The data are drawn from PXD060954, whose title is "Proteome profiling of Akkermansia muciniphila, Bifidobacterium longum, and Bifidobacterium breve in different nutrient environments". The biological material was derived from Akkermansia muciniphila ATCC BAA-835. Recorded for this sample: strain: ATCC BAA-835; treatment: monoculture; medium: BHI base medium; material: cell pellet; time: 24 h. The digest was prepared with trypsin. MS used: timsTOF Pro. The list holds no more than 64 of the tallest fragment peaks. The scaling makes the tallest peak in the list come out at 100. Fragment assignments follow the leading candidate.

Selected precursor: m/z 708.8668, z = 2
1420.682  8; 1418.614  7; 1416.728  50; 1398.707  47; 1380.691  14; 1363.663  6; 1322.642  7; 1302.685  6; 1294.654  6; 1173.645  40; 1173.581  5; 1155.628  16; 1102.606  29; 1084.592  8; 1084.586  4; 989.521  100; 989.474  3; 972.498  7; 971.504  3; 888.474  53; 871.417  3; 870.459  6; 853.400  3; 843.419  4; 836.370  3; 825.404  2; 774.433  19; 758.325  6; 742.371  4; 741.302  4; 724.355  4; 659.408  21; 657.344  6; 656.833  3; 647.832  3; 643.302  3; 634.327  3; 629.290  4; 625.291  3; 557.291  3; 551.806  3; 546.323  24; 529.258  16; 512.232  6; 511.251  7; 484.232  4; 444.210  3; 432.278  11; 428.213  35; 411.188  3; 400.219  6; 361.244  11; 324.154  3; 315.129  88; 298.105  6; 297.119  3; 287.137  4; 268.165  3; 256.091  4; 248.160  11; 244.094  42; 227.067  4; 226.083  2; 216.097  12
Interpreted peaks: y(2) +TK = 248.160 | y(3) +L = 361.244 | y(4) +A = 432.278 | y(5) +N = 546.323 | y(6) +I = 659.408 | y(7) +D = 774.433 | y(8) +N = 888.474 | y(9) +T = 989.521 | y(10) +L = 1102.606 | y(10) 2+ = 551.806 | y(11) +A = 1173.645 | y(12) +E = 1302.685 | b(2) +NE = 244.094 | b(3) +A = 315.129 | b(4) +L = 428.213 | b(5) +T = 529.258 | b(6) +N = 643.302 | b(7) +D = 758.325 | b(8) +I = 871.417 | y(8)-H2O = 870.459 | y(9)-H2O = 971.504 | y(9)-NH3 = 972.498 | y(10)-H2O = 1084.592 | y(11)-H2O = 1155.628 | b(2)-H2O = 226.083 | b(2)-NH3 = 227.067 | b(3)-H2O = 297.119 | b(3)-NH3 = 298.105 | b(4)-NH3 = 411.188 | b(5)-H2O = 511.251 | b(5)-NH3 = 512.232 | b(6)-H2O = 625.291 | b(7)-NH3 = 741.302 | b(8)-H2O = 853.400 | a(2) = 216.097 | a(3) = 287.137 | a(4) = 400.219 | a(8) = 843.419 | precursor = 1416.728 | internal LTND = 444.210
Possible sequences:
  NEALTNDINALTK, confident
Elemental formula: C59H101N17O23
Theoretical neutral mass: 1415.7256 Da
Precursor error: -4.6 ppm
Cleavages seen: 11 of 12
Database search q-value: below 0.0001
Source protein: Uncharacterized protein (Amuc_1229, B2URG9)
Species: Akkermansia muciniphila
Residues whose order the peaks leave open: T12-K13